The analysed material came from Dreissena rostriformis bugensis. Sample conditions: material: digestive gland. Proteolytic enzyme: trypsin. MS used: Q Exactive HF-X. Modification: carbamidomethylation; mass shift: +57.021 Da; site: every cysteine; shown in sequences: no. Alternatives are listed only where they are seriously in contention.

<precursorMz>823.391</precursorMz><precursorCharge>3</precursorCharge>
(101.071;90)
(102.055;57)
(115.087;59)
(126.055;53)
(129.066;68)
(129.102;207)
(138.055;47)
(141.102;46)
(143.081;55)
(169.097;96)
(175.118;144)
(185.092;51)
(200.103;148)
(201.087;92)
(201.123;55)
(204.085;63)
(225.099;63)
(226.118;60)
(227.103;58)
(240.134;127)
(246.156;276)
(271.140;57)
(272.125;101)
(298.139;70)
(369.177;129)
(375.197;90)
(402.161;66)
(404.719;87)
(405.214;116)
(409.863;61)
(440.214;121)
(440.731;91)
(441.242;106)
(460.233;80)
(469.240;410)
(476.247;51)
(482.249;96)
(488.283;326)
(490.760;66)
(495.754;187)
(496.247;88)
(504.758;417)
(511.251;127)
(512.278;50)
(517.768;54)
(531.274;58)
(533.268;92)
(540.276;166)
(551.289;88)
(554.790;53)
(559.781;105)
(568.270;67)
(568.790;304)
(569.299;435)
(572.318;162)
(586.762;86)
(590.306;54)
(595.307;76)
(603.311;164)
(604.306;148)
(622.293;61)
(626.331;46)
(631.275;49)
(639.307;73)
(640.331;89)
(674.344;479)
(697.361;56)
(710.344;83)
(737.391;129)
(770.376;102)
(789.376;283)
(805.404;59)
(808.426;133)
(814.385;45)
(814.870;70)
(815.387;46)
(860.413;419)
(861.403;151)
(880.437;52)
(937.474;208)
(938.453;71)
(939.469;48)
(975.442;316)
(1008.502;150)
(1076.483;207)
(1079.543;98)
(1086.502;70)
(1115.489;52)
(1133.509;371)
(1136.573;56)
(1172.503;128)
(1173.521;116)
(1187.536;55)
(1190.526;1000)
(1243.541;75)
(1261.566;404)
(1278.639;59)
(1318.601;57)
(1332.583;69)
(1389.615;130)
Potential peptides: {"AGPSKQPAAEAAGAAGGTDADADLEAR": 0.99}
Molecular formula: C100H162N32O41
Monoisotopic mass: 2467.1575 Da
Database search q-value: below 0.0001
Measured neutral mass: 2467.151 Da
Order not shown by the fragments: A1-G2, S4-K5, P7-A8
Marked peaks: 1190.526 [y12] | 674.344 [y6] | 569.299 [b6] | 860.413 [y8] | 504.758 [b11^2] | 469.240 [b10^2] | 1261.566 [y13] | 1133.509 [y11] | 488.283 [y4] | 975.442 [y9] | 568.790 [b13^2] | 789.376 [y7] | 246.156 [y2] | 937.474 [b10] | 1076.483 [y10] | 495.754 [b11-H2O^2] | 540.276 [b12^2] | 603.311 [y5] | 1008.502 [b11] | 604.306 [b14^2] | 200.103 [int. AAG] | 175.118 [y1] | 808.426 [b9] | 1389.615 [y15] | 369.177 [int. PAAE] | 737.391 [b8] | 1172.503 [y12-H2O] | 511.251 [int. PAAEAA] | 240.134 [int. PAA] | 440.214 [int. PAAEA] | 441.242 [b5] | 559.781 [b13-H2O^2] | 272.125 [int. AAE] | 1079.543 [b12] | 169.097 [int. PA] | 201.087 [int. AE] | 375.197 [y3] | 101.071 [a2] | 551.289 [b6-H2O] | 496.247 [b11-NH3^2] | 404.719 [b9^2] | 586.762 [y12-H2O^2] | 460.233 [b10-H2O^2] | 595.307 [b14-H2O^2] | 1243.541 [y13-H2O] | 1332.583 [y14] | 129.066 [b2] | 226.118 [b3] | 1278.639 [b15] | 115.087 [int. AA-CO] | 531.274 [b12-H2O^2] | 102.055 [imm(E)] | 271.140 [int. AAGA] | 1136.573 [b13] | 143.081 [int. AA] | 1115.489 [y11-H2O] | 185.092 [int. PS] | 141.102 [int. PA-CO]